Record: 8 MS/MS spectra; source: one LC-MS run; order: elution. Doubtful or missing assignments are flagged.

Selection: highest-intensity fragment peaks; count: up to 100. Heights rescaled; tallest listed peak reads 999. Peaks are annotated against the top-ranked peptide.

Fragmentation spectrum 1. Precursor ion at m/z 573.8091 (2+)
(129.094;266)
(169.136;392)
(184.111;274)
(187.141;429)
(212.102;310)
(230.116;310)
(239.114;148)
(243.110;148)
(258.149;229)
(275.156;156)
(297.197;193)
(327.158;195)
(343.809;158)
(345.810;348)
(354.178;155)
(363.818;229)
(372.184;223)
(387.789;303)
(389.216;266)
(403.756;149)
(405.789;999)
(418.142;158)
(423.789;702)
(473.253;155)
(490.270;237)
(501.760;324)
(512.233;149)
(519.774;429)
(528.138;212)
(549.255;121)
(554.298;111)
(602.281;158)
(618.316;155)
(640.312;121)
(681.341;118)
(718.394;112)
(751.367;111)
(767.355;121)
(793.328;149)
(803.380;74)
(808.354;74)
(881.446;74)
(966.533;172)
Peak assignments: 389.216 y3 +NQK, 490.270 y4 +T, 618.316 y5 +Q, 230.116 b3 +AGT, 258.149 y2-17, 372.184 y3-17, 212.102 b3-18
Rank 1: AGTISVQTNQK (prob. 90%)
Bond coverage: 4 of 10
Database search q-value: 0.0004
Protein: Iron-sulfur cluster carrier protein (Cgl1123, Q8NRC9)

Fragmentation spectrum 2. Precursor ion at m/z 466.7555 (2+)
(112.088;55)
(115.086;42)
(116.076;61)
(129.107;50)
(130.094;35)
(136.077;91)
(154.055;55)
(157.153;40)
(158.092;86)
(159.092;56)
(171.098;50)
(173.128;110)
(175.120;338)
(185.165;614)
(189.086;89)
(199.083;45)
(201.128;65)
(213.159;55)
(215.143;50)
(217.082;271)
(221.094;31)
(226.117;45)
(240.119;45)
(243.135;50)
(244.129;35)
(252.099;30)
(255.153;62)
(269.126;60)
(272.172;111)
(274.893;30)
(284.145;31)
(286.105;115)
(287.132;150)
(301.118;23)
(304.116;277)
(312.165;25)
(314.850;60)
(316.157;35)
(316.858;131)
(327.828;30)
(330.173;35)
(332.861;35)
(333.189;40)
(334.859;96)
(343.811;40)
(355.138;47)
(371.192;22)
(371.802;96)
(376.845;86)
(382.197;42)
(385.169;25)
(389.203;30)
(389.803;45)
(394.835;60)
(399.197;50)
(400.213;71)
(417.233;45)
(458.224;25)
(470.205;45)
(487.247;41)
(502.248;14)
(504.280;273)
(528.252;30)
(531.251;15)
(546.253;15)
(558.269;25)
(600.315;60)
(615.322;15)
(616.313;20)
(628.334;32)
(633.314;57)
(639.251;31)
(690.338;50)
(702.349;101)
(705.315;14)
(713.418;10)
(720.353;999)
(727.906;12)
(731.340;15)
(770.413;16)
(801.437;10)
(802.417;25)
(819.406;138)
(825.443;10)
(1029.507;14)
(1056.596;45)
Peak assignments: 175.120 y1 +R, 504.280 y4 +SLE, 633.314 y5 +E, 720.353 y6 +S, 819.406 y7 +V, 213.159 b2 +LV, 158.092 y1-17, 287.132 y2-17, 400.213 y3-17, 487.247 y4-17, 244.129 y4-17(2+), 615.322 y5-18, 702.349 y6-18, 185.165 a2, 189.086 int SE-28, 217.082 int SE, 243.135 int LE, 286.105 int SES-18, 304.116 int SES, 112.088 immonium R-17
Rank 1: LVSESLER (prob. 99%)
Bond coverage: 5 of 7
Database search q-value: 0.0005
Protein: Phosphoenolpyruvate-protein phosphotransferase (Cgl1933, Q8NP83)

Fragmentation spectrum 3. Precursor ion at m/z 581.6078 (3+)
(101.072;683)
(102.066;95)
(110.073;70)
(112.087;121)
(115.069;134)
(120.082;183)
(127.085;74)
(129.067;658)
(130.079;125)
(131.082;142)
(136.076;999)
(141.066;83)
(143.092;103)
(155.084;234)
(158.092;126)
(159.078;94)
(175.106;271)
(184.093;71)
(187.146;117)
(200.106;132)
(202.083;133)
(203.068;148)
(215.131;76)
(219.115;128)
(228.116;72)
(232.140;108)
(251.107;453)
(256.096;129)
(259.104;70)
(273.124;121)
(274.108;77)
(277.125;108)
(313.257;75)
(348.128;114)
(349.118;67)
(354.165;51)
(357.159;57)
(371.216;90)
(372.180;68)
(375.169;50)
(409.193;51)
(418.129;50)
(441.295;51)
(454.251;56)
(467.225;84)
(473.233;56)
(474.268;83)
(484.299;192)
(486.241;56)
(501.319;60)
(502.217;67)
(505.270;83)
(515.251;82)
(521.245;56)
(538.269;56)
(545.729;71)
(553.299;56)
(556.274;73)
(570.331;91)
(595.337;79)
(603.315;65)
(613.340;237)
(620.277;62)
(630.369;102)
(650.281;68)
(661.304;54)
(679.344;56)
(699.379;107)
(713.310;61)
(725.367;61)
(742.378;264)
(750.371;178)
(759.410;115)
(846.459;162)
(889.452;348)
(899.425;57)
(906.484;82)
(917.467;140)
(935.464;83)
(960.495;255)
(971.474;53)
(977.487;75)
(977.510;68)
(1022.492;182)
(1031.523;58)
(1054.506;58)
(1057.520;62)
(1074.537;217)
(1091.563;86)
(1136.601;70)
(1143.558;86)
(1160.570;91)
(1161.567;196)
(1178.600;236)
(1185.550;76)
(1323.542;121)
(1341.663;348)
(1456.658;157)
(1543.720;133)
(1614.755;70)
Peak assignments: 232.140 y2 +GR, 501.319 y4 +LR, 630.369 y5 +E, 759.410 y6 +E, 906.484 y7 +F, 977.510 y8 +A, 1091.563 y9 +N, 1178.600 y10 +S, 1341.663 y11 +Y, 1456.658 y12 +D, 1543.720 y13 +S, 1614.755 y14 +A, 129.067 b2 +GA, 200.106 b3 +A, 158.092 y1-17, 371.216 y3-17, 484.299 y4-17, 613.340 y5-17, 742.378 y6-17, 889.452 y7-17, 960.495 y8-17, 1074.537 y9-17, 1160.570 y10-18, 1161.567 y10-17, 101.072 a2, 131.082 int AS-28, 141.066 int AS-18, 159.078 int AS, 202.083 int SN, 203.068 int SD, 219.115 int AF, 354.165 int EEL-18, 372.180 int EEL, 112.087 immonium R-17, 120.082 immonium F, 136.076 immonium Y
Rank 1: GAASDYSNAFEELRGR (prob. 99%)
Bond coverage: 12 of 15
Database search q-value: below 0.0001
Protein: Zn-dependent oligopeptidases (Cgl2301, Q8NNA3)

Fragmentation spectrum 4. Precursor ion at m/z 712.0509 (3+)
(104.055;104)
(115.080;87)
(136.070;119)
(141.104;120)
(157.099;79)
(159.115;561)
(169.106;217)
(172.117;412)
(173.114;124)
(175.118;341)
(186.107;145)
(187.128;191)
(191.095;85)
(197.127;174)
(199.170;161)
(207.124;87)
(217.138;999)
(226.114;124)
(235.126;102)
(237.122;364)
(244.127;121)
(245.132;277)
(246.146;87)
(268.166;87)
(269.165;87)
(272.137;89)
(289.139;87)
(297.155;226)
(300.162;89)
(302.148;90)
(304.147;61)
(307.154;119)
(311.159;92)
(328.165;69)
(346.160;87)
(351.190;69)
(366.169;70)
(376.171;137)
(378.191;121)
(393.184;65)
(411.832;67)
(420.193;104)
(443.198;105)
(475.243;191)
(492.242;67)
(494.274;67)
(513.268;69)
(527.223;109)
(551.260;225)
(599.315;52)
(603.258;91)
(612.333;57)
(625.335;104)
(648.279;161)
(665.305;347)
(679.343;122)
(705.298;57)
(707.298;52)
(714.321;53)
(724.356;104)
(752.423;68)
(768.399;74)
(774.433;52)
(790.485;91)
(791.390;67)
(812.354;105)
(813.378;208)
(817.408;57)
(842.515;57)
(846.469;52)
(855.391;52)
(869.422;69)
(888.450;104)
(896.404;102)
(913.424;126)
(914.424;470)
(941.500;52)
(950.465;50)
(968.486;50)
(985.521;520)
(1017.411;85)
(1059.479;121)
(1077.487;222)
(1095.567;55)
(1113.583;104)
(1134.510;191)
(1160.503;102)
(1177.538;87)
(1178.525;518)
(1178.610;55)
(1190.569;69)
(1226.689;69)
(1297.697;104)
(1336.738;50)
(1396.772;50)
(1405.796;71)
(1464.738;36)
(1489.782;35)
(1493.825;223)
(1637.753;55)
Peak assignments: 175.118 y1 +R, 985.521 y8, 1113.583 y9 +Q, 1297.697 y11 +AL, 1396.772 y12 +V, 1493.825 y13 +P, 244.127 b3 +SVG, 513.268 b6 +TPA, 968.486 y8-17, 1095.567 y9-18, 159.115 a2
Rank 1: SVGTPAQPVALQPHYNLVSR (prob. 90%)
Bond coverage: 8 of 19
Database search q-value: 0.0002
Protein: Predicted oxidoreductases (Related to aryl-alcohol dehydrogenases) (Cgl0100, Q8NU47)
Probably co-isolated: MITYTFNGTSMR (2+), giving 245.132 b2, 551.260 y5, 665.305 y6, 913.424 y8, 1177.538 y10

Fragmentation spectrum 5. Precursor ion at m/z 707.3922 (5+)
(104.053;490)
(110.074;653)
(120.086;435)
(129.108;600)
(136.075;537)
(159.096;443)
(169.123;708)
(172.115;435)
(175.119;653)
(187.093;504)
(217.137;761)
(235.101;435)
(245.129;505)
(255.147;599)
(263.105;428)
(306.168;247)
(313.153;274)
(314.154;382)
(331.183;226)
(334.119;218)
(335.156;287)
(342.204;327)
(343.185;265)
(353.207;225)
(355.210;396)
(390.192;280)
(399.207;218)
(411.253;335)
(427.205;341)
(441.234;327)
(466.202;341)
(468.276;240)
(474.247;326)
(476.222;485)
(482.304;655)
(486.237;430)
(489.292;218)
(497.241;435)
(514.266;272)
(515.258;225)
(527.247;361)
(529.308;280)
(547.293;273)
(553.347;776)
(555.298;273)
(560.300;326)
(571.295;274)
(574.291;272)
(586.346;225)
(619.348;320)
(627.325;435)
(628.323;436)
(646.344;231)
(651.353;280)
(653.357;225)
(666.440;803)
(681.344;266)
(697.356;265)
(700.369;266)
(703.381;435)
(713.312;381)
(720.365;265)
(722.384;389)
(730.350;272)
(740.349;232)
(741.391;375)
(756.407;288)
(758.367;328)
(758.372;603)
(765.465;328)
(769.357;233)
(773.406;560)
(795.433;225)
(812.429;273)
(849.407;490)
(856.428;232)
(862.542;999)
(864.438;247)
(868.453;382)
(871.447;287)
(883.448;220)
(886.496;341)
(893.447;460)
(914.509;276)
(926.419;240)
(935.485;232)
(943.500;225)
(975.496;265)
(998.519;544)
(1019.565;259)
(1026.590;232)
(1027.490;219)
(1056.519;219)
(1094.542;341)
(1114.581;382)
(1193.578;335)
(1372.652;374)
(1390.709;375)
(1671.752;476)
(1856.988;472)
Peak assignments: 175.119 y1 +R, 482.304 y4 +PLP, 553.347 y5 +A, 666.440 y6 +L, 862.542 y8 +PV, 758.367 b6, 871.447 b7 +I, 255.147 y2-17, 514.266 b4-18, 740.349 b6-18, 110.074 immonium H
Rank 1: HRHTPEIAQNLGEVSDKPVKVSFTPVLAPLPR (prob. 60%)

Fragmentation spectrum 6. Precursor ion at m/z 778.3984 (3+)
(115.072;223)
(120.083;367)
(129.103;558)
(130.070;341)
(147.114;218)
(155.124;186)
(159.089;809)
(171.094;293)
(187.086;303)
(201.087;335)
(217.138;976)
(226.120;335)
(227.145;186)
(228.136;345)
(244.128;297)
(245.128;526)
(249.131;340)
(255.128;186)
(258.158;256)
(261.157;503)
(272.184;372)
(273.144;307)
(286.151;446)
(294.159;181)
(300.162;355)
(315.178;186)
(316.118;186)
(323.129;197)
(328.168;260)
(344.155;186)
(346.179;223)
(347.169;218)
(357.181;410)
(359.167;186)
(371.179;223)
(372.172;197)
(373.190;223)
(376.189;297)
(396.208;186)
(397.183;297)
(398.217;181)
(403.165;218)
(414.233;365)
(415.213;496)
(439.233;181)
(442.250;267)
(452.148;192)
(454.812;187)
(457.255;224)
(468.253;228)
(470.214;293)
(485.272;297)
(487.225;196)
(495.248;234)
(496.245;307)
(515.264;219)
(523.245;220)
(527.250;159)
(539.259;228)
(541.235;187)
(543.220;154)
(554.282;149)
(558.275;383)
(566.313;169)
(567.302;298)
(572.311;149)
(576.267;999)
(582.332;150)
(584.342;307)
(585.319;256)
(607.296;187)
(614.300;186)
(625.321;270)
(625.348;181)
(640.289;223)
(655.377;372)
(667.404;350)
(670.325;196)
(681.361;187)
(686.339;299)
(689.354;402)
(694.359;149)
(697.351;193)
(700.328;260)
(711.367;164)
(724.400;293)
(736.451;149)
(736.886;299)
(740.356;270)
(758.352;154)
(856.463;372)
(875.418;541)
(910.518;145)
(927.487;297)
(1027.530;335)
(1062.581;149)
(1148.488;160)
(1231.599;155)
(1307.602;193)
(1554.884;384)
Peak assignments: 147.114 y1 +K, 261.157 y2 +N, 376.189 y3 +D, 576.267 y5 +AE, 689.354 y6 +L, 875.418 y7 +W, 414.233 b4, 485.272 b5 +A, 584.342 b6 +V, 655.377 b7 +A, 856.463 b9 +SN, 927.487 b10 +A, 129.103 y1-18, 244.128 y2-17, 468.253 b5-17, 567.302 b6-17, 724.400 b8-18, 316.118 int AED, 328.168 int PFT-18, 344.155 int ASNA, 346.179 int PFT, 357.181 int DAVA, 373.190 int SVW, 120.083 immonium F, 159.089 immonium W
Rank 1: AVKDAVASNAPFTSVWLAEDNK (prob. 99%)
Bond coverage: 12 of 21
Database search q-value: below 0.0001
Protein: pyridoxal kinase (Cgl3079, Q8NL70)

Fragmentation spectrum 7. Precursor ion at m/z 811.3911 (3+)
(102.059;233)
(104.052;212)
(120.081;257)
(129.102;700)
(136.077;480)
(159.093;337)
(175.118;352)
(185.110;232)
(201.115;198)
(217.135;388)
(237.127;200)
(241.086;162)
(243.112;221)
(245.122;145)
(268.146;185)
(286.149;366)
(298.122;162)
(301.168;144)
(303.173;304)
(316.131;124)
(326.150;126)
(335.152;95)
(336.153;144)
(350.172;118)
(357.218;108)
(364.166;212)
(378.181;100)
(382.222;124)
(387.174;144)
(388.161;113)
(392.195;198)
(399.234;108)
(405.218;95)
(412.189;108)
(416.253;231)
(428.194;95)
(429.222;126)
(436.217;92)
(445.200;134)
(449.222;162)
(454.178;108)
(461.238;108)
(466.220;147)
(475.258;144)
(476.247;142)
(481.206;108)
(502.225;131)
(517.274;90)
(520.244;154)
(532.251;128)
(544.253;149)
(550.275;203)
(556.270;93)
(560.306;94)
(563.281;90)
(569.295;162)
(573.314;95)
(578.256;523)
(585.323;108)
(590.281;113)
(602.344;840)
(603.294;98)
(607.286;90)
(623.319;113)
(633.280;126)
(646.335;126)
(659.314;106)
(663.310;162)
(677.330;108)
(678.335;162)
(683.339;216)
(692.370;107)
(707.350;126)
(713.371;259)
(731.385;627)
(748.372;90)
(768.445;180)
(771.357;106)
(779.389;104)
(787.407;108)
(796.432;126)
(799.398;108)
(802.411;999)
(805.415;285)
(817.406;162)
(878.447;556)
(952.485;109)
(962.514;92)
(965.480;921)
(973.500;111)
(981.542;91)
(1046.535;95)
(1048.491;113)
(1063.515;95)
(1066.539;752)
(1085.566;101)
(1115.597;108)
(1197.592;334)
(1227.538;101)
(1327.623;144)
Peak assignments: 175.118 y1 +R, 303.173 y2 +Q, 602.344 y4 +WI, 731.385 y5 +E, 802.411 y6 +A, 965.480 y7 +Y, 1066.539 y8 +T, 1197.592 y9 +M, 692.370 b6, 878.447 b8 +GE, 286.149 y2-17, 399.234 y3-17, 585.323 y4-17, 713.371 y5-18, 590.281 y9-18(2+), 336.153 int TYA, 392.195 int PFF, 481.206 int FFGE, 578.256 int PFFGE, 677.330 int PFFGEV, 104.052 immonium M, 120.081 immonium F, 136.077 immonium Y, 159.093 immonium W
Rank 1: TAKPFFGEVEEMTYAEWIQR (prob. 99%)
Bond coverage: 10 of 19
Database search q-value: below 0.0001
Protein: 3-oxoacyl-(Acyl-carrier-protein) synthase (Cgl0836, Q8NS46)

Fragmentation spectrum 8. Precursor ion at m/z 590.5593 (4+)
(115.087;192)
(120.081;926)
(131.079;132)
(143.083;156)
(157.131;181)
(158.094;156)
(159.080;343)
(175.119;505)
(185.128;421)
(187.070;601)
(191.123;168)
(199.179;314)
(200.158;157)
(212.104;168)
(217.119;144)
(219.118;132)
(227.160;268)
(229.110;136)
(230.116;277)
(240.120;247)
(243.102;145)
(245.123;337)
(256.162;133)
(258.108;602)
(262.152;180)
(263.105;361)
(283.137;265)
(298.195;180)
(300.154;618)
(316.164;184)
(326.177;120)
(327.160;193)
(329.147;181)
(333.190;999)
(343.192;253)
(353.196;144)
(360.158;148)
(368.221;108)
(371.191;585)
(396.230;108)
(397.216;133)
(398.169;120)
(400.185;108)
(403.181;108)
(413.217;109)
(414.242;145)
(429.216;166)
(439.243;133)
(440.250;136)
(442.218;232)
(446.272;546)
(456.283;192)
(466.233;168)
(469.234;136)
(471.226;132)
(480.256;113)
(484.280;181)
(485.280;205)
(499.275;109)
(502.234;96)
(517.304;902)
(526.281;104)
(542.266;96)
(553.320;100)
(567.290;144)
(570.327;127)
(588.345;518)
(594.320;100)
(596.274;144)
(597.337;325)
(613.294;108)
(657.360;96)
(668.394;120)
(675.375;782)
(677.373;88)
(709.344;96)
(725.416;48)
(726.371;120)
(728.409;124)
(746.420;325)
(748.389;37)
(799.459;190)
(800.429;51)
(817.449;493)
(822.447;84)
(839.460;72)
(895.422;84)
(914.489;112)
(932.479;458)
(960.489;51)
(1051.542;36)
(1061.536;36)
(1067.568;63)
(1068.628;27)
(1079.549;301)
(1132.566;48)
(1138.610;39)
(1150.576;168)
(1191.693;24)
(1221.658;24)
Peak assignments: 175.119 y1 +R, 262.152 y2 +S, 333.190 y3 +A, 446.272 y4 +I, 517.304 y5 +A, 588.345 y6 +A, 675.375 y7 +S, 746.420 y8 +A, 817.449 y9 +A, 932.479 y10 +D, 1079.549 y11 +F, 1150.576 y12 +A, 484.280 b5, 668.394 b7 +LA, 725.416 b8 +G, 839.460 b9 +N, 1067.568 b11 +ID, 1138.610 b12 +A, 158.094 y1-17, 245.123 y2-17, 316.164 y3-17, 570.327 y6-18, 657.360 y7-18, 728.409 y8-18, 800.429 y9-17, 1061.536 y11-18, 1132.566 y12-18, 567.290 y12-17(2+), 822.447 b9-17, 199.179 a2, 456.283 a5, 115.087 int AA-28, 143.083 int AA, 185.128 int LA, 187.070 int AD, 258.108 int ADA, 300.154 int LAD, 329.147 int DAAA, 371.191 int LADA, 400.185 int GNID, 120.081 immonium F
Rank 1: LLADALAGNIDAAAFDAASAAIASR (prob. 98%)
Bond coverage: 18 of 24
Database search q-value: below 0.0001
Protein: 5-methyltetrahydropteroyltriglutamate--homocysteine methyltransferase (metE, Q8NRB3)

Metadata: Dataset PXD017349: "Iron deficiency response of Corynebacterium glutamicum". Sample source (organism): Corynebacterium glutamicum ATCC 13032. Conditions of this sample: strain: ATCC 13032; genotype: wild type; material: cells; medium: glucose minimal medium; time: late exponential phase; treatment: regular iron; dose: 36 µM iron. The digestion used trypsin. Data acquired on TripleTOF 6600.